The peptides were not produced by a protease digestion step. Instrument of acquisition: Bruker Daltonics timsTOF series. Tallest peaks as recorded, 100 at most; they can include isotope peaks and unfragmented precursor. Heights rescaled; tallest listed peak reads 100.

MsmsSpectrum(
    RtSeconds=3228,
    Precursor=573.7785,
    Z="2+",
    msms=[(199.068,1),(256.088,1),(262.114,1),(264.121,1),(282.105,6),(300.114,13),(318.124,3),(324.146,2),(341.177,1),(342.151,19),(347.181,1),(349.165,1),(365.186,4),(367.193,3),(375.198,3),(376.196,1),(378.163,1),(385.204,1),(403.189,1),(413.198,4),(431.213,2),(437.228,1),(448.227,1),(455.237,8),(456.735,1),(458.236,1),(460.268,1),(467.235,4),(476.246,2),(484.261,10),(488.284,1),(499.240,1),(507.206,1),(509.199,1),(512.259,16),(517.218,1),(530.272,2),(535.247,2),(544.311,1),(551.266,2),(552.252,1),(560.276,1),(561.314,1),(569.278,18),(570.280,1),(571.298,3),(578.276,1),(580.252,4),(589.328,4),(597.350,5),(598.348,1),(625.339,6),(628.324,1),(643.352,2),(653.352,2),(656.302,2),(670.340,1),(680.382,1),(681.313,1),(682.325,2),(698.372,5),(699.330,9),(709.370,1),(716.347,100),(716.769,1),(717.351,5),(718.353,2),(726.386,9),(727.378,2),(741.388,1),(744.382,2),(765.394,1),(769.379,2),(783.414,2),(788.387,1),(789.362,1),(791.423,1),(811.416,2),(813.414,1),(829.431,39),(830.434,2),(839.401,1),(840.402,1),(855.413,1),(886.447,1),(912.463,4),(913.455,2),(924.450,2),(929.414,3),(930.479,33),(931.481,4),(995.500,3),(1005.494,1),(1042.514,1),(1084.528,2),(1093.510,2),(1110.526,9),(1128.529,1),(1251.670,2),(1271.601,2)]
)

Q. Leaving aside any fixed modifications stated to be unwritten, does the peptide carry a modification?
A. No, none to report.

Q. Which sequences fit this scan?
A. DTTIFNLHW, 0.99

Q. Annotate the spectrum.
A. 199.068 b2-H2O | 262.114 int. FN | 300.114 b3-H2O | 318.124 b3 | 324.146 y2-H2O | 342.151 y2 | 365.186 int. NLH | 375.198 int. IFN | 376.196 int. IFN 13C | 413.198 b4-H2O | 431.213 b4 | 437.228 y3-H2O | 455.237 y3 | 456.735 y7-H2O^2 | 476.246 int. TIFN | 488.284 int. IFNL | 512.259 int. FNLH | 551.266 y4-H2O | 552.252 y4-NH3 | 560.276 b5-H2O | 569.278 y4 | 570.280 y4 13C | 578.276 b5 | 699.330 y5-NH3 | 716.347 y5 | 717.351 y5 13C | 718.353 y5 13C2 | 788.387 b7-NH3 | 829.431 y6 | 830.434 y6 13C | 912.463 y7-H2O | 913.455 y7-NH3 | 924.450 b8-H2O | 930.479 y7 | 931.481 y7 13C

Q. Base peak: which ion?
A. m/z 716.347 is labelled y5, which refers to the last 5 residues (FNLHW), charge 1+.

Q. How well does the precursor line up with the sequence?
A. The calculated m/z equals 573.7826; accordingly, the error equals -7.1 ppm.

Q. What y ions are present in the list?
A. y2, y3, y4, y5, y6 and y7.

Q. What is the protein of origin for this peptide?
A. Lysine-specific demethylase 3A (KDM3A, Q9Y4C1), residues 666 to 674.